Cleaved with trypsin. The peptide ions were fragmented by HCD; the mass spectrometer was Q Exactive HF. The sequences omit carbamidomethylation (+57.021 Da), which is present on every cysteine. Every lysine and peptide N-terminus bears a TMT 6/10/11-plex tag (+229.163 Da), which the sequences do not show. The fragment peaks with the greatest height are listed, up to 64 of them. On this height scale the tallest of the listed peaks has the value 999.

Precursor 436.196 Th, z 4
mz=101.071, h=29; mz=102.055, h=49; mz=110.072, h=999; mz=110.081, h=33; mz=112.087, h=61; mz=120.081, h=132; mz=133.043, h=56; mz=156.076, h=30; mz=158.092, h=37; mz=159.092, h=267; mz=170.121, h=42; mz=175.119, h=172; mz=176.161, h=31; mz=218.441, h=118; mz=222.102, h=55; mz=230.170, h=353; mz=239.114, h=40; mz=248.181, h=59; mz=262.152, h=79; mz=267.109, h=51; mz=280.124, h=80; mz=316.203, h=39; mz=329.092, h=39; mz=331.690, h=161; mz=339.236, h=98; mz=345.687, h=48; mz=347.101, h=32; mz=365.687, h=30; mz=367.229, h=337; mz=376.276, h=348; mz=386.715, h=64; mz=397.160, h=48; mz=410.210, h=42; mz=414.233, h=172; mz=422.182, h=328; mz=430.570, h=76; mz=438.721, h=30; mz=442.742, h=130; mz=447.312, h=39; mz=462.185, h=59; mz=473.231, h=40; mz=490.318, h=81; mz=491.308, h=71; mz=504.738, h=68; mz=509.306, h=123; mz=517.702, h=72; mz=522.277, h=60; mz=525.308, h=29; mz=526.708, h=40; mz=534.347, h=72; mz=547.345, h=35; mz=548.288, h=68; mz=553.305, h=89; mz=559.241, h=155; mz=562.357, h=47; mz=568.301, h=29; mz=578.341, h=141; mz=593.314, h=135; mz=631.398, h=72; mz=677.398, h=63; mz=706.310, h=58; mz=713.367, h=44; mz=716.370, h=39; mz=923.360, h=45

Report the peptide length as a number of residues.
Peptide length = 11 residues.

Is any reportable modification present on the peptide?
None to report.

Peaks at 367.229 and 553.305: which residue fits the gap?
The separation is 186.076, consistent with tryptophan (W) at residue mass 186.079.

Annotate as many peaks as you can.
175.12 y1 +R, 262.15 y2 +S, 422.18 y3 +C, 559.24 y4 +H, 280.12 y4++, 706.31 y5 +F, 923.36 y7 +GC, 462.19 y7++, 526.71 y8++ +E, 397.16 y9+++ +H, 367.23 b1 +H, 553.31 b2 +W, 345.69 b3++ +H, 410.21 b4++ +E, 438.72 b5++ +G, 158.09 y1-NH3, 517.70 y8-H2O++, 339.24 a1, 525.31 a2, 239.11 int HE-CO, 267.11 int HE, 329.09 int EGC-H2O, 347.10 int EGC, 102.06 immonium E, 110.07 immonium H, 112.09 immonium R-NH3, 120.08 immonium F, 133.04 immonium C(cam), 159.09 immonium W, 230.17 intact tag

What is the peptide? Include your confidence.
1. HWHEGCFHCSR: 0.99

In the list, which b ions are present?
b1, b2, b3, b4 and b5.

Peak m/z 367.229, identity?
That's b1 at m/z 367.229, in other words the first residue (H), charge 1+.

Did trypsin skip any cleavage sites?
Missed sites: 0.